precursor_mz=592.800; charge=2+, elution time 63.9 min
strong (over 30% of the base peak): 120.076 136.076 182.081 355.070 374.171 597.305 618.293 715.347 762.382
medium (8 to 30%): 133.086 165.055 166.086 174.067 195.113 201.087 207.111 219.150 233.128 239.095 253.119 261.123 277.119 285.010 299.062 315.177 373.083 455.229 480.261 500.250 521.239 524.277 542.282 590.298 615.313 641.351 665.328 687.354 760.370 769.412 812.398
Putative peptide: EAVELVQYAY
Probability correct: 0.99
Modifications: none; Molecular formula: C55H81N11O18; Intensity explained: 24%; Source protein: DNA replication licensing factor MCM3 (MCM3, P25205); Protein positions: 644-653; Protein's organism: Homo sapiens; Neutral mass: 1183.585 Da; Order not shown by the fragments: E1-A2, V3-L5
Ions assigned:
* 182.081 = y1
* 253.119 = y2
* 201.087 = b2
* 542.282 = b5
* 641.351 = b6
* 769.412 = b7
* 524.277 = b5-18
* 136.076 = imm Y

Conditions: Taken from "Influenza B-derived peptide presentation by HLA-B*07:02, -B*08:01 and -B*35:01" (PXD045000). Derived from Homo sapiens. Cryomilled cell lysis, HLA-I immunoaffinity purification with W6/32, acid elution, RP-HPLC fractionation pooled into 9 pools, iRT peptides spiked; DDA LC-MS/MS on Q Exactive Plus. Conditions of this sample: strain: C1R.B*35:01; material: B-lymphoblastoid cells; genotype: transfected with HLA-B*35:01; treatment: uninfected; extract: HLA class I peptides immunopurified with W6/32 antibody; fraction: pool 2. Protease digestion: not performed.